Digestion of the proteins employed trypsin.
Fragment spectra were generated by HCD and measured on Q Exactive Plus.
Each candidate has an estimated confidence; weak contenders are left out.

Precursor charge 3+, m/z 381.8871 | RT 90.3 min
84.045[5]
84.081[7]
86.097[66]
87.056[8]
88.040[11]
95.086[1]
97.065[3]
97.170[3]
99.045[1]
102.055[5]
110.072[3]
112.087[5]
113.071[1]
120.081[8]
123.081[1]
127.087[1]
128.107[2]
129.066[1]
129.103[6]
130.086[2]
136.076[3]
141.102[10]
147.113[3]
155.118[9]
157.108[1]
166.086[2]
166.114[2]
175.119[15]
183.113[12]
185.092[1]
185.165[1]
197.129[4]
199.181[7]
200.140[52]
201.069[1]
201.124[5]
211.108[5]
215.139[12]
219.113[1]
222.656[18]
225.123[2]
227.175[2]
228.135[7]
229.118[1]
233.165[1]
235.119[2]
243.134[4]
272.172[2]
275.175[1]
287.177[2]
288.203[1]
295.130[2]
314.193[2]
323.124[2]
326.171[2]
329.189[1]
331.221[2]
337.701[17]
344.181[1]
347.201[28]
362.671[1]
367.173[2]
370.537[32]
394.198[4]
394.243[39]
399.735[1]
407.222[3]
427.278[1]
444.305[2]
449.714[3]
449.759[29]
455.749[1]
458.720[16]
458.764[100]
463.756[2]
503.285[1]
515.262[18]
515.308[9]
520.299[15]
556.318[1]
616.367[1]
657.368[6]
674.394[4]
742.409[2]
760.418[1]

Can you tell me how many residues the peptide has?
Length: 9 residues.

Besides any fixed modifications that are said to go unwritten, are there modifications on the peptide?
No, none to report.

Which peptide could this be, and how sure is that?
NIEITELRR [confident]

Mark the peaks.
84.045: imm(E-H2O); 86.097: imm(L/I); 87.056: a1; 102.055: imm(E); 112.087: imm(R-NH3); 157.108: y1-H2O; 166.114: y2²⁺; 175.119: y1; 197.129: IT-H2O internal; 200.140: a2; 211.108: b2-NH3; 215.139: IT internal; 222.656: y3²⁺; 225.123: IE-H2O internal; 228.135: b2; 243.134: IE internal; 287.177: y4²⁺; 314.193: y2-NH3; 326.171: EIT-H2O internal; 329.189: y5-NH3²⁺; 331.221: y2; 337.701: y5²⁺; 344.181: EIT internal; 394.243: y6²⁺; 427.278: y3-NH3; 444.305: y3; 449.759: y7-H2O²⁺; 458.764: y7²⁺; 515.308: y8²⁺; 556.318: y4-NH3; 657.368: y5-NH3; 674.394: y5

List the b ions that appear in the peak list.
b2.

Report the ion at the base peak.
The peak at m/z 458.764 belongs to y7²⁺, i.e. the last 7 residues (EITELRR), charge 2+.

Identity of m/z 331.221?
m/z 331.221 represents y2, namely the last 2 residues (RR), charge 1+.

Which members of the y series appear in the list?
y1, y2, y3, y4, y5, y6, y7 and y8.